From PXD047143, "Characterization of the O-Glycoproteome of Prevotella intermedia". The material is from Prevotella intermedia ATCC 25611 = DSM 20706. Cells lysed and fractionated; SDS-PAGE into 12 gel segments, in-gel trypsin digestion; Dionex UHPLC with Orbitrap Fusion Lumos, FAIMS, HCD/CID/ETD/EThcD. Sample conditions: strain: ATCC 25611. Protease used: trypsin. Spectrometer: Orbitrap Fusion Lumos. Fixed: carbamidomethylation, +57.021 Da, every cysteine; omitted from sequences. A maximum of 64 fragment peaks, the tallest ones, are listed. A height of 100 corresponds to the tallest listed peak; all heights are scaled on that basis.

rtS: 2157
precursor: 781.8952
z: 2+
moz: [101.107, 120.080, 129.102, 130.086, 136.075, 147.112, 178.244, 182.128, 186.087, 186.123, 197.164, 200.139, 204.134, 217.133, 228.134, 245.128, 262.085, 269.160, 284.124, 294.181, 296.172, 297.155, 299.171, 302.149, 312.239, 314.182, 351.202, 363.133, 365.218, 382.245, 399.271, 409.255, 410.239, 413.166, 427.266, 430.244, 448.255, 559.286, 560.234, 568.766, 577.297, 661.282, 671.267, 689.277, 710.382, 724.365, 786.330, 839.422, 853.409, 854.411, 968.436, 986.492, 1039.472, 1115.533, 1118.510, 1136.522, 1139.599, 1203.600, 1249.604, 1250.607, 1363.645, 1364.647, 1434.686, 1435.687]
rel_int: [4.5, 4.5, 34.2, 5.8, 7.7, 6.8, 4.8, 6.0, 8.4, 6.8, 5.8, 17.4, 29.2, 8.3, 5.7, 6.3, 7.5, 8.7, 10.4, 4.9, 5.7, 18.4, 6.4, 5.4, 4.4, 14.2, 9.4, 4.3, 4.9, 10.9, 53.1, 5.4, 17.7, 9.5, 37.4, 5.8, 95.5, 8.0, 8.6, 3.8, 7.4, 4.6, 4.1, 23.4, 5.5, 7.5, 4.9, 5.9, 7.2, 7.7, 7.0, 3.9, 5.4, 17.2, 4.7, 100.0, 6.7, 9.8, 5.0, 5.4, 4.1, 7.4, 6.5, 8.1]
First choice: KANIPADEFEPFGK (confidence 99%)
PTMs: none | Elemental formula: C72H107N17O22 | Theoretical neutral mass: 1561.7777 Da | Mass error: -1.2 ppm | Bond coverage: 13 of 13
Peak assignments:
m/z 101.107: a(1)
m/z 120.080: imm. F
m/z 129.102: y(1)-H2O
m/z 130.086: y(1)-NH3
m/z 147.112: y(1)
m/z 182.128: b(2)-H2O
m/z 186.087: int AN
m/z 186.123: y(2)-H2O
m/z 200.139: b(2)
m/z 204.134: y(2)
m/z 217.133: int PF-CO
m/z 228.134: int NI
m/z 245.128: int PF
m/z 284.124: int PAD
m/z 296.172: b(3)-H2O
m/z 297.155: b(3)-NH3
m/z 299.171: int ANI
m/z 302.149: int PFG
m/z 314.182: b(3)
m/z 351.202: y(3)
m/z 399.271: a(4)
m/z 409.255: b(4)-H2O
m/z 410.239: b(4)-NH3
m/z 413.166: int PADE
m/z 427.266: b(4)
m/z 430.244: y(4)-H2O
m/z 448.255: y(4)
m/z 559.286: y(5)-H2O
m/z 560.234: int PADEF
m/z 568.766: y(10)^2+
m/z 577.297: y(5)
m/z 689.277: int PADEFE
m/z 710.382: b(7)
m/z 724.365: y(6)
m/z 839.422: b(8)
m/z 853.409: y(7)
m/z 854.411: y(7) isotope
m/z 968.436: y(8)
m/z 986.492: b(9)
m/z 1039.472: y(9)
m/z 1115.533: b(10)
m/z 1118.510: y(10)-H2O
m/z 1136.522: y(10)
m/z 1249.604: y(11)
m/z 1250.607: y(11) isotope
m/z 1363.645: y(12)
m/z 1434.686: y(13)
m/z 1435.687: y(13) isotope